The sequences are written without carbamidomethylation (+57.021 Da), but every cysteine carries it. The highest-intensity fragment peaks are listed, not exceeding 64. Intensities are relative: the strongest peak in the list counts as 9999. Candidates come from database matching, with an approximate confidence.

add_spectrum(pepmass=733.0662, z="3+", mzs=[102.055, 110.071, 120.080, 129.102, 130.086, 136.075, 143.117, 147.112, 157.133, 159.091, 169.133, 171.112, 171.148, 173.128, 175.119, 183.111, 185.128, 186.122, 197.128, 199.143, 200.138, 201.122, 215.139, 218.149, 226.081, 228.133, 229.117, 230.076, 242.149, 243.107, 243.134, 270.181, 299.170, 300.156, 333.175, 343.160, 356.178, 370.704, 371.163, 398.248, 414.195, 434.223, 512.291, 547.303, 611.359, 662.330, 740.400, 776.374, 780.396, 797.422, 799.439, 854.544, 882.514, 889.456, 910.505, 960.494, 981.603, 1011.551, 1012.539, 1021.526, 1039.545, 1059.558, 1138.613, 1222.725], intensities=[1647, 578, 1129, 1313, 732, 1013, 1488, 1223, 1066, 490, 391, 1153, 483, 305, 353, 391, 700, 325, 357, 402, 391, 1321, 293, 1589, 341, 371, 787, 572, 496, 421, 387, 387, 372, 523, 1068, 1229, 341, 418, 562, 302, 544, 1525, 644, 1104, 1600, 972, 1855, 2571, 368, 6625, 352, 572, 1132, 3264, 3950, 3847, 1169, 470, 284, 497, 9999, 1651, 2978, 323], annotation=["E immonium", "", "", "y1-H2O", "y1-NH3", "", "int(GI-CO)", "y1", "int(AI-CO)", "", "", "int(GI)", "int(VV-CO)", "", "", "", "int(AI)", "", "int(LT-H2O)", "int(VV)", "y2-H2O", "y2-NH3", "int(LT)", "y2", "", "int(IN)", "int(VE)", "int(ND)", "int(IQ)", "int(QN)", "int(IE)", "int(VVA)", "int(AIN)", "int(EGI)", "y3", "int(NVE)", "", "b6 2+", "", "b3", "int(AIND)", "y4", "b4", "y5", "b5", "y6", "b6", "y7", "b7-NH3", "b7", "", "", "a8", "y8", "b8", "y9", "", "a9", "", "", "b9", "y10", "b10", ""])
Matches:
1. RIQNVEGIEVVAINDLTDAK (confidence 0.99)
Chemical formula: C94H161N27O33; Matched intensity: 88%; Cleavages seen: 17 of 19; Neutral mass: 2196.177 Da; Order not shown by the fragments: R1-Q3

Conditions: Enzyme used for proteolysis: trypsin. Analysis was carried out on Q Exactive. Where isotope peaks gave a fragment's charge, it was converted to its singly charged m/z.